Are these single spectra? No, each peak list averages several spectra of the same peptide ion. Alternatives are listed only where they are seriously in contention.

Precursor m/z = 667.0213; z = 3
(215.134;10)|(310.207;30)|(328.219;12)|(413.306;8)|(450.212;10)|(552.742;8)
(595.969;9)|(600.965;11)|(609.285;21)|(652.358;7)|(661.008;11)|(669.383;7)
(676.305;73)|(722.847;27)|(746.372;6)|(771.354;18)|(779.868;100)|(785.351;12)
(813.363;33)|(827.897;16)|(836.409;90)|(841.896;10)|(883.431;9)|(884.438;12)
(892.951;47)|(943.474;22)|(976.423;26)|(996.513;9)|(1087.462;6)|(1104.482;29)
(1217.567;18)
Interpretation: LTIINNLLQYHPESSEK
Assignment confidence: 99%
Modifications: none
Molecular formula: C89H143N23O29
Calculated monoisotopic mass: 1998.0422 Da
Explained intensity: 90%
Peak labels:
ion	m/z
y_4	450.212
y_6	676.305
y_7	813.363
y_8	976.423
y_9	1104.482
y_9^2+	552.742
y_10	1217.567
y_10^2+	609.285
y_12^2+	722.847
y_13^2+	779.868
y_14^2+	836.409
y_15^2+	892.951
y_16^2+	943.474
b_2	215.134
b_3	328.219
b_6	669.383
y_9-NH3	1087.462
y_13-NH3^2+	771.354
y_14-NH3^2+	827.897
y_15-NH3^2+	884.438
b_3-H2O	310.207
b_6-NH3	652.358
p-H2O^3+	661.008

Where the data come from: The analysed material came from Zea mays. Precursors were fragmented using CID.